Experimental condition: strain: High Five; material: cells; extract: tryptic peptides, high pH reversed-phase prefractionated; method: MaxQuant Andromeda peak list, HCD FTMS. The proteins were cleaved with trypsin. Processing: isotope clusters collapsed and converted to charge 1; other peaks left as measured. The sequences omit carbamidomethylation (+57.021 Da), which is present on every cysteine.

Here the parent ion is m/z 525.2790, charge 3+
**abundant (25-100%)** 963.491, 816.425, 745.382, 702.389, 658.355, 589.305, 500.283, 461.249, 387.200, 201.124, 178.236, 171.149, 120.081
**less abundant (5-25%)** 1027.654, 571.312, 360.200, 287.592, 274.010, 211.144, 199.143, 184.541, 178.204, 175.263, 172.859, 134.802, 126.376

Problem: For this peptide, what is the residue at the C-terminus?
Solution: The residue is arginine (R).

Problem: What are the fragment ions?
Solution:
- 387.200: y3 +PDR
- 500.283: y4 +L
- 571.312: y5 +A
- 658.355: y6 +S
- 745.382: y7 +S
- 816.425: y8 +A
- 963.491: y9 +F
- 201.124: a2
- 211.144: internal PL
- 120.081: Imm-F

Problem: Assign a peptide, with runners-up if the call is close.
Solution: {"DLTAPLFASSALPDR": "confident"}